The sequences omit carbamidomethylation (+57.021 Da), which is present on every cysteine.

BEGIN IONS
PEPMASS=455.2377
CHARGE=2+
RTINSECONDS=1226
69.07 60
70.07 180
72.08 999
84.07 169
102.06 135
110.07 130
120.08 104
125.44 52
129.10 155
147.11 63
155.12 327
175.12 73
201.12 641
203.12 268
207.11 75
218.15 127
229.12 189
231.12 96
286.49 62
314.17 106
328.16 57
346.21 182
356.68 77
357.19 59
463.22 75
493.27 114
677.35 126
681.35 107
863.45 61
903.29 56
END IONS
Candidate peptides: {"VETSFGAAK": "confident"}
Calculated monoisotopic mass: 908.4603 Da
Precursor mass error: +0.5 ppm
Cleavages seen: 5 of 8
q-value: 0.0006
Source protein: LiaF transmembrane domain-containing protein (SP_1914, A0A0H2URI9)
Protein positions: 187-195
Residues whose order the peaks leave open: V1-E2, T3-S4, G6-A7
Fragment ions:
- 72.08: imm. V
- 102.06: imm. E
- 120.08: imm. F
- 129.10: y1-H2O
- 147.11: y1
- 201.12: a2
- 218.15: y2
- 229.12: b2
- 346.21: y4
- 493.27: y5
- 681.35: y7

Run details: The sample derives from Streptococcus pneumoniae TIGR4. Sample details: strain: TIGR4; material: purified 70S ribosome; genotype: wild type; extract: in-gel trypsin digest, three gel slices. enzyme=trypsin. Spectra from Q Exactive HF.